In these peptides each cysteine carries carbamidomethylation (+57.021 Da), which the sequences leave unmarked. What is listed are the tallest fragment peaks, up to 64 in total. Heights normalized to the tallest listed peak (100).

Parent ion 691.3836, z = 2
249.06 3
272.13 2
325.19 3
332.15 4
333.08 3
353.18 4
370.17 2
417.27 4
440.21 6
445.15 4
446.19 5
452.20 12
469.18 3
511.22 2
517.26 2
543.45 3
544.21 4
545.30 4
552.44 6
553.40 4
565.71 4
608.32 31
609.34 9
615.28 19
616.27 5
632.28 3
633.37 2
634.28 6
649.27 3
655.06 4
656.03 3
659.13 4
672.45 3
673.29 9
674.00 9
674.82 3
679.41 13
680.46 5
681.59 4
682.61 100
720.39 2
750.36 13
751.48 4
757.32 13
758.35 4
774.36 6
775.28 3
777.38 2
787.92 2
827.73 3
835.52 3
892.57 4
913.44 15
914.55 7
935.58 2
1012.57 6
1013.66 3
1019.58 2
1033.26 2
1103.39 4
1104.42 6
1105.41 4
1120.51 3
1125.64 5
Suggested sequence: QQIVYAAPAPAPR
Confidence: very high
Modifications: none | Formula: C63H100N18O17 | Calculated mass: 1380.7514 Da | Precursor mass error: +0.9 ppm | Organism: Chlamydomonas reinhardtii | Order taken from the database: P10-A11, P12-R13
Fragment ions: 272.13 y2, 325.19 y3-H2O, 353.18 b3-NH3, 370.17 b3, 440.21 y4, 452.20 b4-NH3, 469.18 b4, 511.22 y5, 608.32 y6, 609.34 y6 M+1, 615.28 b5-NH3, 616.27 b5-NH3 M+1, 632.28 b5, 679.41 y7, 680.46 y7 M+1, 682.61 precursor-H2O 2+, 750.36 y8, 751.48 y8 M+1, 757.32 b7-NH3, 758.35 b7-NH3 M+1, 774.36 b7, 775.28 b7 M+1, 913.44 y9, 1012.57 y10, 1013.66 y10 M+1, 1125.64 y11

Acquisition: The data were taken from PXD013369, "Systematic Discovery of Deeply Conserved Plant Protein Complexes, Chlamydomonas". Sample source (organism): Chlamydomonas reinhardtii. The sample: run type: fraction series; strain: UTEX 2337 (cell wall-less); material: whole cells; extract: nuclear extract (CelLytic PN kit); method: size exclusion fractionation (BioSep-SEC-s4000), Orbitrap Fusion; fraction: 14. Enzyme: trypsin. The fragment scans are low resolution (about ±0.5 m/z).